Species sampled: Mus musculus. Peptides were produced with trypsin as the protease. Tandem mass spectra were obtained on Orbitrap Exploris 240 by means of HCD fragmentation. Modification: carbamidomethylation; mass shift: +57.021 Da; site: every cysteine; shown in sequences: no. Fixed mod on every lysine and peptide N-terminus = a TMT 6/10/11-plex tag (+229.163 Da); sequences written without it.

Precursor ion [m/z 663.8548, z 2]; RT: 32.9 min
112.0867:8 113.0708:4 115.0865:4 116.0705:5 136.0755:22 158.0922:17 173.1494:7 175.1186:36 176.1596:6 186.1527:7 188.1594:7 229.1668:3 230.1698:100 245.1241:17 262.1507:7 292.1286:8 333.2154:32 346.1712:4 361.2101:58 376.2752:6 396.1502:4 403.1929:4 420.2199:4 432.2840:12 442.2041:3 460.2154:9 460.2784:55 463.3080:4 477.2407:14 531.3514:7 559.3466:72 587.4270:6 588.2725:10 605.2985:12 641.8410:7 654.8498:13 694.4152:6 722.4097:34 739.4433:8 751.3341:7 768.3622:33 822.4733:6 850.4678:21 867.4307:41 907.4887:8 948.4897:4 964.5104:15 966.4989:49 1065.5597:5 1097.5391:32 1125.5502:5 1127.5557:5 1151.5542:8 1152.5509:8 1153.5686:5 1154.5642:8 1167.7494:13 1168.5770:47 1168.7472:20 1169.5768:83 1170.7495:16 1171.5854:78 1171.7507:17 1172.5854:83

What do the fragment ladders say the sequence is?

Neutral mass 1325.695 Da (precursor m/z 663.8548, 2+).

y-ion ladder, read starting at the C-terminus, from H2O plus a proton (19.018):
y1 175.1186: +156.1008 = R
y2 262.1507: +87.0321 = S
y4 420.2199: +158.0692 = a gap, perhaps A + S, or G + T
y5 477.2407: +57.0208 = G
y6 605.2985: +128.0578 = Q
y7 768.3622: +163.0637 = Y
y8 867.4307: +99.0685 = V
y9 966.4989: +99.0682 = V
From the final y ion to the whole peptide (MH+): 360.20 = M with the terminal +229.16

Starting from a proton (1.007), the b series reads from the N-terminus:
b1 361.2101: +360.2028 = M with the terminal +229.16
b2 460.2784: +99.0683 = V
b3 559.3466: +99.0682 = V
b4 722.4097: +163.0631 = Y
b5 850.4678: +128.0581 = Q
b6 907.4887: +57.0209 = G
b7 964.5104: +57.0217 = G
b8 1065.5597: +101.0493 = T
End of the b ladder to MH+ - H2O: 243.13 = a gap, perhaps R + S

matched_peptide = MVVYQGGTSR; calculated_mass = 1325.696 Da.

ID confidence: high, 99%
Interpreted peaks:
  112.0867 R-NH3 immonium
  136.0755 Y immonium
  158.0922 y1-NH3
  175.1186 y1
  230.1698 tag ion
  245.1241 y2-NH3
  262.1507 y2
  292.1286 int YQ
  333.2154 a1
  346.1712 y3-NH3
  361.2101 b1
  403.1929 y4-NH3
  420.2199 y4
  432.2840 a2
  460.2154 y5-NH3
  460.2784 b2
  477.2407 y5
  531.3514 a3
  559.3466 b3
  588.2725 y6-NH3
  605.2985 y6
  654.8498 precursor-H2O++
  694.4152 a4
  722.4097 b4
  751.3341 y7-NH3
  768.3622 y7
  822.4733 a5
  850.4678 b5
  867.4307 y8
  907.4887 b6
  948.4897 y9-H2O
  964.5104 b7
  966.4989 y9
  1065.5597 b8